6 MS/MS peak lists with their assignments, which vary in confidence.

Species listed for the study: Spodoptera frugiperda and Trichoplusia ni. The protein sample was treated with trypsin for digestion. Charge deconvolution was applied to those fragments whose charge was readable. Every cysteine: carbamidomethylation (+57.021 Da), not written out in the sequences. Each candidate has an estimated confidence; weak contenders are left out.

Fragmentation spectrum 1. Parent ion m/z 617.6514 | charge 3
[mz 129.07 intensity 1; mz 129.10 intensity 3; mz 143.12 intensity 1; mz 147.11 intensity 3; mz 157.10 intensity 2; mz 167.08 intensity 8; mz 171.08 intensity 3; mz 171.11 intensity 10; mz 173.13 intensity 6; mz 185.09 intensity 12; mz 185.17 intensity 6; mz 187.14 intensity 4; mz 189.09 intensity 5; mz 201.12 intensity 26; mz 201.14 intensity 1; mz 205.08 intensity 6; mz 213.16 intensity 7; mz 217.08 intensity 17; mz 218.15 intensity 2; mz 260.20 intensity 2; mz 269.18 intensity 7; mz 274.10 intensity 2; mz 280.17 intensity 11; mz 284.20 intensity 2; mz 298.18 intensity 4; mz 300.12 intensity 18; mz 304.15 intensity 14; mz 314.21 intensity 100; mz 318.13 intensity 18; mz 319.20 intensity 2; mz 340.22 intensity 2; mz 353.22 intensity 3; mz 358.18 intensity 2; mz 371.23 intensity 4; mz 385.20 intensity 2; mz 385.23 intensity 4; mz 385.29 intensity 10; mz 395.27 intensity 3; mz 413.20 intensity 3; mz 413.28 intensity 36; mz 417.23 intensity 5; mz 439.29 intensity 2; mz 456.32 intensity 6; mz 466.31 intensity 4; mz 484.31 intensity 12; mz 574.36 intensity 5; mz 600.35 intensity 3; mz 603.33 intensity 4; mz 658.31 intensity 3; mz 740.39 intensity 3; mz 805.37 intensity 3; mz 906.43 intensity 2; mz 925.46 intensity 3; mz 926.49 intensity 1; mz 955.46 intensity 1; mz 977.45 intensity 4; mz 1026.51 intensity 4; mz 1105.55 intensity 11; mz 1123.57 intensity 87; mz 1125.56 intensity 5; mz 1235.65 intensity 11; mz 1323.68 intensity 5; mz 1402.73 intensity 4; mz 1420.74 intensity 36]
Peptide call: TDTLPSIPTGQHHFTAK, confident
Interpreted peaks:
[mz 129.07 intensity 1 n/a; mz 129.10 intensity 3 y1-H2O; mz 143.12 intensity 1 n/a; mz 147.11 intensity 3 y1; mz 157.10 intensity 2 internal PS-CO; mz 167.08 intensity 8 internal PS-H2O; mz 171.08 intensity 3 n/a; mz 171.11 intensity 10 n/a; mz 173.13 intensity 6 n/a; mz 185.09 intensity 12 internal PS; mz 185.17 intensity 6 n/a; mz 187.14 intensity 4 n/a; mz 189.09 intensity 5 a2; mz 201.12 intensity 26 y2-NH3; mz 201.14 intensity 1 n/a; mz 205.08 intensity 6 n/a; mz 213.16 intensity 7 n/a; mz 217.08 intensity 17 b2; mz 218.15 intensity 2 y2; mz 260.20 intensity 2 n/a; mz 269.18 intensity 7 n/a; mz 274.10 intensity 2 n/a; mz 280.17 intensity 11 internal LPS-H2O; mz 284.20 intensity 2 n/a; mz 298.18 intensity 4 internal LPS; mz 300.12 intensity 18 b3-H2O; mz 304.15 intensity 14 n/a; mz 314.21 intensity 100 n/a; mz 318.13 intensity 18 b3; mz 319.20 intensity 2 y3; mz 340.22 intensity 2 n/a; mz 353.22 intensity 3 n/a; mz 358.18 intensity 2 n/a; mz 371.23 intensity 4 n/a; mz 385.20 intensity 2 n/a; mz 385.23 intensity 4 n/a; mz 385.29 intensity 10 n/a; mz 395.27 intensity 3 n/a; mz 413.20 intensity 3 b4-H2O; mz 413.28 intensity 36 n/a; mz 417.23 intensity 5 n/a; mz 439.29 intensity 2 n/a; mz 456.32 intensity 6 n/a; mz 466.31 intensity 4 n/a; mz 484.31 intensity 12 n/a; mz 574.36 intensity 5 n/a; mz 600.35 intensity 3 n/a; mz 603.33 intensity 4 y5; mz 658.31 intensity 3 internal PTGQHH; mz 740.39 intensity 3 y6; mz 805.37 intensity 3 n/a; mz 906.43 intensity 2 n/a; mz 925.46 intensity 3 y8; mz 926.49 intensity 1 b9; mz 955.46 intensity 1 n/a; mz 977.45 intensity 4 n/a; mz 1026.51 intensity 4 y9; mz 1105.55 intensity 11 y10-H2O; mz 1123.57 intensity 87 y10; mz 1125.56 intensity 5 n/a; mz 1235.65 intensity 11 n/a; mz 1323.68 intensity 5 y12; mz 1402.73 intensity 4 y13-H2O; mz 1420.74 intensity 36 y13]

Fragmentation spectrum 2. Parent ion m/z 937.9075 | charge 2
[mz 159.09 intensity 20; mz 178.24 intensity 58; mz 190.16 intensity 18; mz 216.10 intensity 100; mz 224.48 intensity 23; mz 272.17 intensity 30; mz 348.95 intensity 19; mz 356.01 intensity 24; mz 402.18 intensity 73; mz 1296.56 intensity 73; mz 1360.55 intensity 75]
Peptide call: SQWISNDNTEGSHM(+15.99)PR, fairly confident
Interpreted peaks:
[mz 159.09 intensity 20 imm(W); mz 178.24 intensity 58 n/a; mz 190.16 intensity 18 n/a; mz 216.10 intensity 100 b2; mz 224.48 intensity 23 n/a; mz 272.17 intensity 30 y2; mz 348.95 intensity 19 n/a; mz 356.01 intensity 24 n/a; mz 402.18 intensity 73 b3; mz 1296.56 intensity 73 y12-CH4SO; mz 1360.55 intensity 75 y12]

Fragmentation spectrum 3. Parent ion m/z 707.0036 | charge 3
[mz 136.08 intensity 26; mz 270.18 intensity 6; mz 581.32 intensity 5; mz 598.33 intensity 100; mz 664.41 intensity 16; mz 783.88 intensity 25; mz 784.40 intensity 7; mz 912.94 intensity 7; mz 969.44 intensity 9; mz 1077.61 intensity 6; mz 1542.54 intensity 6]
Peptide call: YNQFPYLQTHNDPPQTR, tentative
Interpreted peaks:
[mz 136.08 intensity 26 imm(Y); mz 270.18 intensity 6 n/a; mz 581.32 intensity 5 y5-NH3; mz 598.33 intensity 100 y5; mz 664.41 intensity 16 n/a; mz 783.88 intensity 25 y13²⁺; mz 784.40 intensity 7 n/a; mz 912.94 intensity 7 y15-NH3²⁺; mz 969.44 intensity 9 n/a; mz 1077.61 intensity 6 n/a; mz 1542.54 intensity 6 n/a]

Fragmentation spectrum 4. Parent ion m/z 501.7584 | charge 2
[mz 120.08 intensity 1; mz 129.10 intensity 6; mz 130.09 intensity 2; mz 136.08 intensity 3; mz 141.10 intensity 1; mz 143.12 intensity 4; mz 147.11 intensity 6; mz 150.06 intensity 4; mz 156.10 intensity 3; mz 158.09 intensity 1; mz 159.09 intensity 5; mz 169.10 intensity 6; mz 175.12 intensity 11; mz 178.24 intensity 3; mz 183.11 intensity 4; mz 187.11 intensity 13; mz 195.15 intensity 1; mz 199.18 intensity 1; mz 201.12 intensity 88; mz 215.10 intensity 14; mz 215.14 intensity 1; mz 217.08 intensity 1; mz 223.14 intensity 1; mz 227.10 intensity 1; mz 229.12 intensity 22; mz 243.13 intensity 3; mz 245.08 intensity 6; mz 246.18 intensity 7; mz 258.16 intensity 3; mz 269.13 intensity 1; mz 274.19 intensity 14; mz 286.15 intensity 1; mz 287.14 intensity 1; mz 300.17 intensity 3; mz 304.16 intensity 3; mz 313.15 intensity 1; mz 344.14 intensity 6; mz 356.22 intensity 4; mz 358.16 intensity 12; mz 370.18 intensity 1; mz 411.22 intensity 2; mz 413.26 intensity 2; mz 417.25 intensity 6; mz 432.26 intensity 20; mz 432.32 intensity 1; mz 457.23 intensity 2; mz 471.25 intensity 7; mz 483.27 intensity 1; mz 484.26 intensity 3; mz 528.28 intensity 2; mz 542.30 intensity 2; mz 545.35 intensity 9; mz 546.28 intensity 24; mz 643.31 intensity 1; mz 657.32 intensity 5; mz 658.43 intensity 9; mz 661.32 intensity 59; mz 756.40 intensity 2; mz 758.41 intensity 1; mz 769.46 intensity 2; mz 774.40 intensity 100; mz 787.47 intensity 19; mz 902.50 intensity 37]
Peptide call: DLIDEIER, confident
Interpreted peaks:
[mz 120.08 intensity 1 n/a; mz 129.10 intensity 6 n/a; mz 130.09 intensity 2 n/a; mz 136.08 intensity 3 n/a; mz 141.10 intensity 1 n/a; mz 143.12 intensity 4 n/a; mz 147.11 intensity 6 n/a; mz 150.06 intensity 4 n/a; mz 156.10 intensity 3 n/a; mz 158.09 intensity 1 y1-NH3; mz 159.09 intensity 5 n/a; mz 169.10 intensity 6 n/a; mz 175.12 intensity 11 y1; mz 178.24 intensity 3 n/a; mz 183.11 intensity 4 n/a; mz 187.11 intensity 13 n/a; mz 195.15 intensity 1 n/a; mz 199.18 intensity 1 n/a; mz 201.12 intensity 88 a2; mz 215.10 intensity 14 n/a; mz 215.14 intensity 1 internal EI-CO; mz 217.08 intensity 1 internal DE-CO; mz 223.14 intensity 1 n/a; mz 227.10 intensity 1 n/a; mz 229.12 intensity 22 b2; mz 243.13 intensity 3 internal EI; mz 245.08 intensity 6 internal DE; mz 246.18 intensity 7 n/a; mz 258.16 intensity 3 n/a; mz 269.13 intensity 1 n/a; mz 274.19 intensity 14 n/a; mz 286.15 intensity 1 n/a; mz 287.14 intensity 1 y2-NH3; mz 300.17 intensity 3 n/a; mz 304.16 intensity 3 y2; mz 313.15 intensity 1 n/a; mz 344.14 intensity 6 n/a; mz 356.22 intensity 4 n/a; mz 358.16 intensity 12 internal IDE; mz 370.18 intensity 1 n/a; mz 411.22 intensity 2 n/a; mz 413.26 intensity 2 n/a; mz 417.25 intensity 6 y3; mz 432.26 intensity 20 n/a; mz 432.32 intensity 1 n/a; mz 457.23 intensity 2 b4; mz 471.25 intensity 7 internal LIDE; mz 483.27 intensity 1 n/a; mz 484.26 intensity 3 n/a; mz 528.28 intensity 2 y4-H2O; mz 542.30 intensity 2 n/a; mz 545.35 intensity 9 n/a; mz 546.28 intensity 24 y4; mz 643.31 intensity 1 y5-H2O; mz 657.32 intensity 5 n/a; mz 658.43 intensity 9 n/a; mz 661.32 intensity 59 y5; mz 756.40 intensity 2 n/a; mz 758.41 intensity 1 n/a; mz 769.46 intensity 2 n/a; mz 774.40 intensity 100 y6; mz 787.47 intensity 19 n/a; mz 902.50 intensity 37 n/a]

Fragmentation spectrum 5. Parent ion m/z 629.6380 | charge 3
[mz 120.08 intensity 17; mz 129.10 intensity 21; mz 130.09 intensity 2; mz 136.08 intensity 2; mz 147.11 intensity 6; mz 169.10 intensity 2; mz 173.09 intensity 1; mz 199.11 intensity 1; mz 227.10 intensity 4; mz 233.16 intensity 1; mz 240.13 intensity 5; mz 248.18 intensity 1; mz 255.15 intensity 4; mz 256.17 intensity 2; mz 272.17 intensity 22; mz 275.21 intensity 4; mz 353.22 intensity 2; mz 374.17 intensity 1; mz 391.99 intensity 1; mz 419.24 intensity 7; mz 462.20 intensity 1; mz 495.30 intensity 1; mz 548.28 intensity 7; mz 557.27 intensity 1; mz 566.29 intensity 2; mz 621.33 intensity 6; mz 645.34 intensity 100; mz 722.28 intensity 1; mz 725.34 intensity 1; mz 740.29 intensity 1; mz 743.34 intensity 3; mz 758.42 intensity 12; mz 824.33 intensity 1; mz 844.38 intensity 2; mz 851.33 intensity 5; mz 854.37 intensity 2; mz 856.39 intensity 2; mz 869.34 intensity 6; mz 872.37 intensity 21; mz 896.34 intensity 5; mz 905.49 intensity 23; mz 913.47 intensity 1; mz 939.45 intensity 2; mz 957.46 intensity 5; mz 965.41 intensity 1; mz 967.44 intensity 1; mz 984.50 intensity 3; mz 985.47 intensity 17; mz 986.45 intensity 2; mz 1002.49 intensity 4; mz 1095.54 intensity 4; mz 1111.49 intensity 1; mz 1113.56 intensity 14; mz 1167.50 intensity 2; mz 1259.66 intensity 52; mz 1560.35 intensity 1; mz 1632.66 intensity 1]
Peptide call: MTQTYDEIFLPEFPR, confident
Interpreted peaks:
[mz 120.08 intensity 17 imm(F); mz 129.10 intensity 21 n/a; mz 130.09 intensity 2 n/a; mz 136.08 intensity 2 imm(Y); mz 147.11 intensity 6 n/a; mz 169.10 intensity 2 n/a; mz 173.09 intensity 1 n/a; mz 199.11 intensity 1 internal PE-CO; mz 227.10 intensity 4 internal PE; mz 233.16 intensity 1 n/a; mz 240.13 intensity 5 n/a; mz 248.18 intensity 1 n/a; mz 255.15 intensity 4 y2-NH3; mz 256.17 intensity 2 n/a; mz 272.17 intensity 22 y2; mz 275.21 intensity 4 n/a; mz 353.22 intensity 2 n/a; mz 374.17 intensity 1 internal PEF; mz 391.99 intensity 1 n/a; mz 419.24 intensity 7 y3; mz 462.20 intensity 1 b4; mz 495.30 intensity 1 n/a; mz 548.28 intensity 7 y4; mz 557.27 intensity 1 n/a; mz 566.29 intensity 2 n/a; mz 621.33 intensity 6 n/a; mz 645.34 intensity 100 y5; mz 722.28 intensity 1 b6-H2O; mz 725.34 intensity 1 n/a; mz 740.29 intensity 1 b6; mz 743.34 intensity 3 n/a; mz 758.42 intensity 12 y6; mz 824.33 intensity 1 n/a; mz 844.38 intensity 2 n/a; mz 851.33 intensity 5 b7-H2O; mz 854.37 intensity 2 n/a; mz 856.39 intensity 2 n/a; mz 869.34 intensity 6 b7; mz 872.37 intensity 21 n/a; mz 896.34 intensity 5 n/a; mz 905.49 intensity 23 y7; mz 913.47 intensity 1 n/a; mz 939.45 intensity 2 n/a; mz 957.46 intensity 5 n/a; mz 965.41 intensity 1 n/a; mz 967.44 intensity 1 n/a; mz 984.50 intensity 3 n/a; mz 985.47 intensity 17 n/a; mz 986.45 intensity 2 n/a; mz 1002.49 intensity 4 n/a; mz 1095.54 intensity 4 n/a; mz 1111.49 intensity 1 b9-H2O; mz 1113.56 intensity 14 n/a; mz 1167.50 intensity 2 n/a; mz 1259.66 intensity 52 n/a; mz 1560.35 intensity 1 n/a; mz 1632.66 intensity 1 n/a]

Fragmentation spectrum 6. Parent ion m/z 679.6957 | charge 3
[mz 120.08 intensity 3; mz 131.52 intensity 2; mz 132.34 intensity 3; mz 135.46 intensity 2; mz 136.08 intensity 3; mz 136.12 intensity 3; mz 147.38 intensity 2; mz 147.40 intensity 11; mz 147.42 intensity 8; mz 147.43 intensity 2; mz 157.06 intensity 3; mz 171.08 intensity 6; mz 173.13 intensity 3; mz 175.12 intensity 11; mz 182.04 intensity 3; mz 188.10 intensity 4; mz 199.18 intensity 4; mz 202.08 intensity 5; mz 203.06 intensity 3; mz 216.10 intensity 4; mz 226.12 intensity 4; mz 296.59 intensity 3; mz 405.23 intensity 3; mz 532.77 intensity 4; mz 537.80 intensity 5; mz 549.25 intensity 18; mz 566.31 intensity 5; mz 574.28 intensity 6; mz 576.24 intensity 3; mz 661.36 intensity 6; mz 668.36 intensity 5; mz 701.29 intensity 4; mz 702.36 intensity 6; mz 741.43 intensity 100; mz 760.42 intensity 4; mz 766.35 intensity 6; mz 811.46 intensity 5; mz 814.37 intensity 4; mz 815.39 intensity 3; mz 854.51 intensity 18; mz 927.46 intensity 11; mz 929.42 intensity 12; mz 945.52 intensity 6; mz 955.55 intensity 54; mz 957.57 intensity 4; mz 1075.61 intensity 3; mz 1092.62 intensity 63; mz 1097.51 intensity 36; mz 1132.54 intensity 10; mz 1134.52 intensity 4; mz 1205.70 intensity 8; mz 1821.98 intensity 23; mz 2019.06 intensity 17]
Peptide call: QSSNTSNLIHTIPNIIER, fairly confident
Interpreted peaks:
[mz 120.08 intensity 3 n/a; mz 131.52 intensity 2 n/a; mz 132.34 intensity 3 n/a; mz 135.46 intensity 2 n/a; mz 136.08 intensity 3 n/a; mz 136.12 intensity 3 n/a; mz 147.38 intensity 2 n/a; mz 147.40 intensity 11 n/a; mz 147.42 intensity 8 n/a; mz 147.43 intensity 2 n/a; mz 157.06 intensity 3 n/a; mz 171.08 intensity 6 n/a; mz 173.13 intensity 3 n/a; mz 175.12 intensity 11 y1; mz 182.04 intensity 3 n/a; mz 188.10 intensity 4 a2; mz 199.18 intensity 4 n/a; mz 202.08 intensity 5 internal SN; mz 203.06 intensity 3 n/a; mz 216.10 intensity 4 b2; mz 226.12 intensity 4 n/a; mz 296.59 intensity 3 n/a; mz 405.23 intensity 3 n/a; mz 532.77 intensity 4 b10-H2O²⁺; mz 537.80 intensity 5 y9-H2O²⁺; mz 549.25 intensity 18 n/a; mz 566.31 intensity 5 n/a; mz 574.28 intensity 6 n/a; mz 576.24 intensity 3 n/a; mz 661.36 intensity 6 n/a; mz 668.36 intensity 5 n/a; mz 701.29 intensity 4 b7-H2O; mz 702.36 intensity 6 n/a; mz 741.43 intensity 100 y6; mz 760.42 intensity 4 y13²⁺; mz 766.35 intensity 6 n/a; mz 811.46 intensity 5 n/a; mz 814.37 intensity 4 b8-H2O; mz 815.39 intensity 3 n/a; mz 854.51 intensity 18 y7; mz 927.46 intensity 11 b9-H2O; mz 929.42 intensity 12 n/a; mz 945.52 intensity 6 n/a; mz 955.55 intensity 54 y8; mz 957.57 intensity 4 n/a; mz 1075.61 intensity 3 y9-NH3; mz 1092.62 intensity 63 y9; mz 1097.51 intensity 36 n/a; mz 1132.54 intensity 10 n/a; mz 1134.52 intensity 4 n/a; mz 1205.70 intensity 8 y10; mz 1821.98 intensity 23 y16; mz 2019.06 intensity 17 n/a]